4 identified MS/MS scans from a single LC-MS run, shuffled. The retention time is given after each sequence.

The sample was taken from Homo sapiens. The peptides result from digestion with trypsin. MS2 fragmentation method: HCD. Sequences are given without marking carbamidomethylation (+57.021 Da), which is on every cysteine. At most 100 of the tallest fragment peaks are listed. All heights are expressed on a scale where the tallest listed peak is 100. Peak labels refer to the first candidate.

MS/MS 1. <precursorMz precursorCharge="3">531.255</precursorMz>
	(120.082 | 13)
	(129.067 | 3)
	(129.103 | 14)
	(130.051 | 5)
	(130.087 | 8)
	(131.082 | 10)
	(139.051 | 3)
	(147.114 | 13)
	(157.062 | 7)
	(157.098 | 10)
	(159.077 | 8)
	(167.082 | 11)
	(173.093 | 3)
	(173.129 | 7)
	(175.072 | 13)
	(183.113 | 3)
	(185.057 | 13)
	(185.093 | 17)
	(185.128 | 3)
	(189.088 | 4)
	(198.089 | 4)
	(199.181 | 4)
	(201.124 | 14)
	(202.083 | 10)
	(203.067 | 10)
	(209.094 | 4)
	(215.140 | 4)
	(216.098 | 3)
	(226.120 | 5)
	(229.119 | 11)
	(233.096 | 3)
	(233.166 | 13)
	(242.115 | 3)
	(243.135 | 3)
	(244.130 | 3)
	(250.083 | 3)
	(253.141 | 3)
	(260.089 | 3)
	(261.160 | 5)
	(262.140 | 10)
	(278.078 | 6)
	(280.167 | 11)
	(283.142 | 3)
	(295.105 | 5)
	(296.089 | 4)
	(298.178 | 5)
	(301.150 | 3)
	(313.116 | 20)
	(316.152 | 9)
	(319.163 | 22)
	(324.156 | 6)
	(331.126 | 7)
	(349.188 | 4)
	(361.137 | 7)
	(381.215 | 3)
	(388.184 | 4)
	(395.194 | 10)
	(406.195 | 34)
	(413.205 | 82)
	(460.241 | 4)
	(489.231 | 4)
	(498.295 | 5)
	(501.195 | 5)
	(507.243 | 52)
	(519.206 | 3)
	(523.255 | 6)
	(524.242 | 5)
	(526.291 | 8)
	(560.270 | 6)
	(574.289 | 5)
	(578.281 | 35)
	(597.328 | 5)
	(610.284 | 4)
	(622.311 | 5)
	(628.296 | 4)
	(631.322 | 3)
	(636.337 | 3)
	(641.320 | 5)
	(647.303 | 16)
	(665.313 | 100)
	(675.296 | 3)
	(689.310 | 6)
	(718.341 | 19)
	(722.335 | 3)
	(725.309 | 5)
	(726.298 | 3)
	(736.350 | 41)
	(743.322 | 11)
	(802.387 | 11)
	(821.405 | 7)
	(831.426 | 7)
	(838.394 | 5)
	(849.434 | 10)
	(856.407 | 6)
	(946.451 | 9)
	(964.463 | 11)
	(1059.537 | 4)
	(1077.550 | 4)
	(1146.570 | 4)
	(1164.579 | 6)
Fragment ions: 147.11 y1 | 262.14 y2 | 319.16 y3 | 406.20 y4 | 507.24 y5 | 578.28 y6 | 665.31 y7 | 736.35 y8 | 849.43 y9 | 964.46 y10 | 1077.55 y11 | 1164.58 y12 | 631.32 y13^2 | 203.07 b2 | 331.13 b3 | 628.30 b6 | 743.32 b7 | 856.41 b8 | 129.10 y1-H2O | 130.09 y1-NH3 | 244.13 y2-H2O | 301.15 y3-H2O | 388.18 y4-H2O | 489.23 y5-H2O | 560.27 y6-H2O | 647.30 y7-H2O | 324.16 y7-H2O^2 | 718.34 y8-H2O | 831.43 y9-H2O | 946.45 y10-H2O | 1059.54 y11-H2O | 1146.57 y12-H2O | 622.31 y13-H2O^2 | 185.06 b2-H2O | 313.12 b3-H2O | 610.28 b6-H2O | 725.31 b7-H2O | 726.30 b7-NH3 | 838.39 b8-H2O | 175.07 a2 | 131.08 int. AS-CO | 157.10 int. PS-CO | 159.08 int. AS | 167.08 int. PS-H2O | 173.09 int. AT | 173.13 int. SL-CO | 183.11 int. SL-H2O | 185.09 int. PS | 185.13 int. LA | 189.09 int. TS | 198.09 int. SQ-H2O | 201.12 int. SL | 216.10 int. SQ | 226.12 int. QP | 229.12 int. LD | 260.09 int. SGD | 280.17 int. PSL-H2O | 298.18 int. PSL | 316.15 int. SLD | 361.14 int. TSGD | 413.21 int. PSLD | 526.29 int. PSLDL | 597.33 int. PSLDLA
What it could be:
* DSQPSLDLASATSGDK (prob. 0.99)
RT (min): 42.9

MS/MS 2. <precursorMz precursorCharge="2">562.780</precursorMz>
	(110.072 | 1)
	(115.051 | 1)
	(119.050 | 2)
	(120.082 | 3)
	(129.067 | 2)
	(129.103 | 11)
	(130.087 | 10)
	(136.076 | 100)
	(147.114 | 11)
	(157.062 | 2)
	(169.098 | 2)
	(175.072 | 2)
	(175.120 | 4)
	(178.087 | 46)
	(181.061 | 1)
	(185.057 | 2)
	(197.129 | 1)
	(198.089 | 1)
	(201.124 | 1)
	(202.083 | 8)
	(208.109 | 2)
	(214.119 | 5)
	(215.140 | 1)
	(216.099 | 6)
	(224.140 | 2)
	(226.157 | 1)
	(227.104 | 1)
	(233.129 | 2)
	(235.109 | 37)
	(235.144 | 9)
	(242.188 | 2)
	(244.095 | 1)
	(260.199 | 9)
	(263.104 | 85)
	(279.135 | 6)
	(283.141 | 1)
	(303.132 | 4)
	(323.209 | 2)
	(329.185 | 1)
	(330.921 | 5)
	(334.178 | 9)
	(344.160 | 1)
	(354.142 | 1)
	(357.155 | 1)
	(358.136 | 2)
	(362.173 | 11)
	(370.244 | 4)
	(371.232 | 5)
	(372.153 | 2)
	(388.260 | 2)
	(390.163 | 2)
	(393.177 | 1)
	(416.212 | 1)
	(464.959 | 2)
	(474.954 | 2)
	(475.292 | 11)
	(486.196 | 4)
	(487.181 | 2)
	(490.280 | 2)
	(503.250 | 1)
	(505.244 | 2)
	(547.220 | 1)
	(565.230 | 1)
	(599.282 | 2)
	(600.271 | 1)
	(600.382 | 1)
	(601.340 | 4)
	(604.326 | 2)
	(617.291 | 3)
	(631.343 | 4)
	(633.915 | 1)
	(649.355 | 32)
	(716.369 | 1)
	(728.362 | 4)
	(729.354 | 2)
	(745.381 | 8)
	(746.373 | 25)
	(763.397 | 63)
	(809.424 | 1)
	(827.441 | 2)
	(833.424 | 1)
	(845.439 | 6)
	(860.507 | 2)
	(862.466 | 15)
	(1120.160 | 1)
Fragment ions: 147.11 y1 | 260.20 y2 | 388.26 y3 | 475.29 y4 | 649.36 y6 | 763.40 y7 | 862.47 y8 | 263.10 b2 | 362.17 b3 | 129.10 y1-H2O | 130.09 y1-NH3 | 242.19 y2-H2O | 370.24 y3-H2O | 371.23 y3-NH3 | 631.34 y6-H2O | 745.38 y7-H2O | 746.37 y7-NH3 | 845.44 y8-NH3 | 344.16 b3-H2O | 235.11 a2 | 334.18 a3 | 157.06 int. SS-H2O | 175.07 int. SS | 198.09 int. SQ-H2O | 202.08 int. NS | 214.12 int. VN | 216.10 int. SQ | 303.13 int. SSQ | 329.19 int. SQI | 390.16 int. SSSQ | 416.21 int. SSQI | 136.08 immonium Y
What it could be:
* [Acetyl]-GYVNSSSQIK (prob. 0.90)
RT (min): 35.8

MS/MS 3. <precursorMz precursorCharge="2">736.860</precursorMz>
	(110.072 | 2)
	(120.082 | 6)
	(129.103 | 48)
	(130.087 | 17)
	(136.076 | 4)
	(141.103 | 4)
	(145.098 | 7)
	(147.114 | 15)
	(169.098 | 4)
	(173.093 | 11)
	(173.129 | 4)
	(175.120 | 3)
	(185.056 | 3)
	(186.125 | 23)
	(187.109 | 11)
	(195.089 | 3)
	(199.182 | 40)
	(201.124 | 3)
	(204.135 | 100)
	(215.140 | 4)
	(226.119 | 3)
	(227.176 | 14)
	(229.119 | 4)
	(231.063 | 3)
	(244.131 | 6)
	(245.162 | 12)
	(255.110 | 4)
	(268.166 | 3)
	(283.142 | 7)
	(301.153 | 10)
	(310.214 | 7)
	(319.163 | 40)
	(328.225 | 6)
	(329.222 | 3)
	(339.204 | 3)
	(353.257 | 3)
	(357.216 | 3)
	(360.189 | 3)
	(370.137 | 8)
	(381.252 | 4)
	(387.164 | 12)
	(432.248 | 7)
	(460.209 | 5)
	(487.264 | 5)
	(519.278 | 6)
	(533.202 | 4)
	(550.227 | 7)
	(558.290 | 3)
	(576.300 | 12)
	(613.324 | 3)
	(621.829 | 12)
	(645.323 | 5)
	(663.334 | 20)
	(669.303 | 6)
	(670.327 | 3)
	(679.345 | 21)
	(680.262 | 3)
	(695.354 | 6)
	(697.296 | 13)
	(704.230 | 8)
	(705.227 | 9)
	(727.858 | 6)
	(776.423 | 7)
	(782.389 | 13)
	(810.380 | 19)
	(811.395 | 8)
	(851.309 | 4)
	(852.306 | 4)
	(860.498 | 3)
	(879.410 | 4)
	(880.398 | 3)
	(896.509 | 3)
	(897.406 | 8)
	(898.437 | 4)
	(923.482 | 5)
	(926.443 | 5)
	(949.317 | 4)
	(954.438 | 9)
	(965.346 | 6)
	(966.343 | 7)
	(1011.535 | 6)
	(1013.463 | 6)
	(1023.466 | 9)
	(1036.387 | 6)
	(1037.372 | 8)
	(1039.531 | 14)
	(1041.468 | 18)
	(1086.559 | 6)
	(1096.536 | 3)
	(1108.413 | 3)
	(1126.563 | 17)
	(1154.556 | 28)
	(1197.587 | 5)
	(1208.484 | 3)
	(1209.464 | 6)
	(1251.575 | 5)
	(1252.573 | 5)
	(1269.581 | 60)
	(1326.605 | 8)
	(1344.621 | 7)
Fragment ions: 147.11 y1 | 204.14 y2 | 319.16 y3 | 432.25 y4 | 519.28 y5 | 576.30 y6 | 663.33 y7 | 776.42 y8 | 923.48 y9 | 1086.56 y10 | 621.83 y11^2 | 679.35 y12^2 | 231.06 b2 | 387.16 b3 | 550.23 b4 | 697.30 b5 | 810.38 b6 | 897.41 b7 | 954.44 b8 | 1041.47 b9 | 1154.56 b10 | 1269.58 b11 | 1326.61 b12 | 129.10 y1-H2O | 130.09 y1-NH3 | 186.13 y2-H2O | 187.11 y2-NH3 | 301.15 y3-H2O | 558.29 y6-H2O | 645.32 y7-H2O | 613.32 y11-NH3^2 | 370.14 b3-NH3 | 533.20 b4-NH3 | 680.26 b5-NH3 | 879.41 b7-H2O | 880.40 b7-NH3 | 1023.47 b9-H2O | 1251.58 b11-H2O | 669.30 a5 | 782.39 a6 | 926.44 a8 | 1126.56 a10 | 727.86 prec-H2O^2 | 173.13 int. LS-CO | 201.12 int. LS | 229.12 int. LD | 120.08 immonium F | 136.08 immonium Y | 1252.57 b11-H2O 13C
What it could be:
* DDRYFLSGSLDGK (prob. 0.99)
RT (min): 50.7

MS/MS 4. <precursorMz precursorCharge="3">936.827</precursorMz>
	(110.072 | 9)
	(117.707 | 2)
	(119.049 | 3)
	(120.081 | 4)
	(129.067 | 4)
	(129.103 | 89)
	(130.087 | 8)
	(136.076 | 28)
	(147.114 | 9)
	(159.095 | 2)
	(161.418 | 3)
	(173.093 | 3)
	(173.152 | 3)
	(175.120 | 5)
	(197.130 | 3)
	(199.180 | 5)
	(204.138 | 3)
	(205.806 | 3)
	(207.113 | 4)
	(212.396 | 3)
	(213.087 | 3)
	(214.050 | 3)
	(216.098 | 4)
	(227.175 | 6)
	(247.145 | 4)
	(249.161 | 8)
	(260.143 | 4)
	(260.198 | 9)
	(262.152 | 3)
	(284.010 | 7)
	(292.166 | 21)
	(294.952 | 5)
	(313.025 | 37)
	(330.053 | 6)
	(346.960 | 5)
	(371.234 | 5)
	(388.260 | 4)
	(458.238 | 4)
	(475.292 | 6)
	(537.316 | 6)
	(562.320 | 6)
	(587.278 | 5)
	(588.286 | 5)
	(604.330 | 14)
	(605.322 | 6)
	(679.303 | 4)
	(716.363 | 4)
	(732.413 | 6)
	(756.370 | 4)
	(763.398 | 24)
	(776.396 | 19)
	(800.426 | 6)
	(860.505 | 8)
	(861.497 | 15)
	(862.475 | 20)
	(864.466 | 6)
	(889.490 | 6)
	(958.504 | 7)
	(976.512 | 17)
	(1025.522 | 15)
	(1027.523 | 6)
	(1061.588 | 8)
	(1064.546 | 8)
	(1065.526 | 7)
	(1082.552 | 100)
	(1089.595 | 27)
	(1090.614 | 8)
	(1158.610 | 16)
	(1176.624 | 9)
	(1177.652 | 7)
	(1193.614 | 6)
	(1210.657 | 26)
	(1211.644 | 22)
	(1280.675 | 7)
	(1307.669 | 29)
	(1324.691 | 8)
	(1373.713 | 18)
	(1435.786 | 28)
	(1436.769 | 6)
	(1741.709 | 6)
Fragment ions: 147.11 y1 | 260.20 y2 | 388.26 y3 | 475.29 y4 | 562.32 y5 | 763.40 y7 | 862.48 y8 | 1025.52 y9 | 1082.55 y10 | 1210.66 y11 | 1373.71 y12 | 776.40 b6 | 889.49 b7 | 976.51 b8 | 1089.60 b9 | 1176.62 b10 | 1307.67 b11 | 1435.79 b12 | 129.10 y1-H2O | 130.09 y1-NH3 | 371.23 y3-NH3 | 1064.55 y10-H2O | 1065.53 y10-NH3 | 1193.61 y11-NH3 | 958.50 b8-H2O | 1158.61 b10-H2O | 249.16 a2 | 216.10 int. SQ | 260.14 int. MK | 292.17 int. KY | 136.08 immonium Y
What it could be:
* LYDLRDLSLSMKYKGYVNSSSQIK (prob. 0.99)
RT (min): 61.5